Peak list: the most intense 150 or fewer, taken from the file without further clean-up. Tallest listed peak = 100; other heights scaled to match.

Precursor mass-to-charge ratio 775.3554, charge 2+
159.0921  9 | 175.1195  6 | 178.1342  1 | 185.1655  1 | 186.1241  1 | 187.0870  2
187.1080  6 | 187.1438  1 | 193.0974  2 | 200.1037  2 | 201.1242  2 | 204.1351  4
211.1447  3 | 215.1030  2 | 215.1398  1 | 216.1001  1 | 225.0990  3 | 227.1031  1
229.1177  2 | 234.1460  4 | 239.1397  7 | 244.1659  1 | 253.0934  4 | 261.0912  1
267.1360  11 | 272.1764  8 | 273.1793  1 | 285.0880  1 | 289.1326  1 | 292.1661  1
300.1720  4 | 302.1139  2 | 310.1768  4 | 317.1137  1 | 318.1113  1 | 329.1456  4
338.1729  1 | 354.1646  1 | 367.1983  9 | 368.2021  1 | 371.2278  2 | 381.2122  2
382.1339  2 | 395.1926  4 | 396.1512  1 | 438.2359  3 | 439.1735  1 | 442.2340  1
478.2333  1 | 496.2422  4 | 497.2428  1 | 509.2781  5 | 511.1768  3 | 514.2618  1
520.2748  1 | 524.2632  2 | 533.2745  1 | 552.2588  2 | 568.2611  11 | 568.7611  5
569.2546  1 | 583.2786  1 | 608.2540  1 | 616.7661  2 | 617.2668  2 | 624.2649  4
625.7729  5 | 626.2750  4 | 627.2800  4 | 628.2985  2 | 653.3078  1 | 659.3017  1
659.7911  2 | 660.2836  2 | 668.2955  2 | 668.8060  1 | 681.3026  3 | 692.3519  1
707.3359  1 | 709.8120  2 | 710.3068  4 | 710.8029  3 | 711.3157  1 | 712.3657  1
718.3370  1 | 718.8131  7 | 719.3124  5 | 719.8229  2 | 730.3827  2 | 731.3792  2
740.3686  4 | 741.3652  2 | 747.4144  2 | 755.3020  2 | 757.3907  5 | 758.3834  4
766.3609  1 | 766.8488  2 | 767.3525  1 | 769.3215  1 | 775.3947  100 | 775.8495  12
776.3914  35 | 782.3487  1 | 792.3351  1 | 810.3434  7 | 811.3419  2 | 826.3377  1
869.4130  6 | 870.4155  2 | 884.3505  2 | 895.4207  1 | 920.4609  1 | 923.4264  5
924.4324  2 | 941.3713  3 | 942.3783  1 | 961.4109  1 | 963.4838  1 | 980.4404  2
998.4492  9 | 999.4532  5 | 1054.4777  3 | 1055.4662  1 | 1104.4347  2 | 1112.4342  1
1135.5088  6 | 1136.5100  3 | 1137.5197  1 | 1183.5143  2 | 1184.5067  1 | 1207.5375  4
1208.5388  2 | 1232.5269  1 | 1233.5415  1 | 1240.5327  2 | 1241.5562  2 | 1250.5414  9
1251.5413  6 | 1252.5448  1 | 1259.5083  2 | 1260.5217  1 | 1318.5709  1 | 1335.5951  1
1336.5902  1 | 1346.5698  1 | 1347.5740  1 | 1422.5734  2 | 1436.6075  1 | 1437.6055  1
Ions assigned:
- 159.09: imm(W)
- 225.10: int. DH-CO
- 253.09: int. DH
- 261.09: int. ME
- 272.18: a2+
- 273.18: a2+ isotope
- 292.17: y2-H2O+
- 300.17: b2+
- 302.11: int. WD
- 310.18: y2+
- 318.11: int. MEG
- 367.20: y3+
- 368.20: y3+ isotope
- 382.13: int. DHE
- 396.15: int. HEE
- 439.17: int. WDH
- 478.23: y4-H2O+
- 496.24: y4+
- 497.24: y4+ isotope
- 511.18: int. DHEE
- 524.26: a4+
- 552.26: b4+
- 568.26: y9++
- 568.76: y9++ isotope
- 616.77: y10-H2O++
- 617.27: y10-H2O++ isotope
- 625.77: y10++
- 626.28: y10++ isotope
- 627.28: y5+
- 653.31: a5+
- 681.30: b5+
- 709.81: y11-H2O++
- 710.31: y11-NH3++
- 710.80: y11-NH3++ isotope
- 718.81: y11++
- 719.31: y11++ isotope
- 740.37: y6+
- 741.37: y6+ isotope
- 766.85: precursor-NH3++
- 767.35: precursor-NH3++ isotope
- 782.35: a6+
- 792.34: b6-H2O+
- 810.34: b6+
- 811.34: b6+ isotope
- 869.41: y7+
- 870.42: y7+ isotope
- 923.43: b7+
- 924.43: b7+ isotope
- 980.44: y8-H2O+
- 998.45: y8+
- 999.45: y8+ isotope
- 1054.48: b8+
- 1135.51: y9+
- 1136.51: y9+ isotope
- 1137.52: y9+ 2nd isotope
- 1183.51: b9+
- 1232.53: y10-H2O+
- 1240.53: b10+
- 1250.54: y10+
- 1251.54: y10+ isotope
- 1252.54: y10+ 2nd isotope
- 1436.61: y11+
- 1437.61: y11+ isotope
Candidates: {"IWDHEELMEGYK": "firm"}
Molecular formula: C70H100N16O22S
Calculated mass: 1548.6919 Da
Precursor mass error: +2.8 ppm
Bonds covered: 10 of 11
From protein: Asparagine--tRNA ligase, cytoplasmic (A0A8R2AHG8)
Location: 485-496
Protein's organism: Bombyx mori

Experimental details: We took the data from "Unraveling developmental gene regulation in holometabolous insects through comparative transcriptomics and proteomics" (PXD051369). Sample species: Bombyx mori. Conditions of this sample: material: whole animal; time: pupa, day 3 post-pupation; stage: pupa. Proteolysis was carried out with trypsin. Acquisition: HCD on Orbitrap Exploris 480.